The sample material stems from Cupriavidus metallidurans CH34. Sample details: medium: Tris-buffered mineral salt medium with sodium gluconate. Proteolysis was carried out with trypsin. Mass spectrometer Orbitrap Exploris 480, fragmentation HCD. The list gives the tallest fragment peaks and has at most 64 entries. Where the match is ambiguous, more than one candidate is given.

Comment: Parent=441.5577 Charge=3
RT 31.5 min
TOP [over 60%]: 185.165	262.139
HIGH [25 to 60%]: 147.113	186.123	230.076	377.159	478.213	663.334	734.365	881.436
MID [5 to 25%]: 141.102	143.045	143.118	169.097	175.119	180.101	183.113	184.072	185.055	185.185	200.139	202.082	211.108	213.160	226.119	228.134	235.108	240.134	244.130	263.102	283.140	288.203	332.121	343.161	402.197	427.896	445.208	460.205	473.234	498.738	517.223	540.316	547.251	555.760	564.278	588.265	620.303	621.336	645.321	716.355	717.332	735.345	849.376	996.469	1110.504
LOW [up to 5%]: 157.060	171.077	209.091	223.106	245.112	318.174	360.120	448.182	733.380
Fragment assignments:
mz,ion
147.113,y1
262.139,y2
663.334,y5
734.365,y6
881.436,y7
996.469,y8
498.738,y8^2
1110.504,y9
555.760,y9^2
213.160,b2
244.130,y2-H2O
245.112,y2-NH3
460.205,y4-NH3
645.321,y5-H2O
716.355,y6-H2O
717.332,y6-NH3
547.251,y9-NH3^2
185.165,a2
200.139,int(LN-CO)
202.082,int(ND-CO)
228.134,int(LN)
230.076,int(ND)
235.108,int(DF-CO)
263.102,int(DF)
343.161,int(LND)
402.197,int(K[Carboxymethyl]TN)
448.182,int(NDFA)
473.234,int(AK[Carboxymethyl]TN)
517.223,int(K[Carboxymethyl]TND)
Best hit: VLNDFAK[Carboxymethyl]TNDK
Confidence: 75%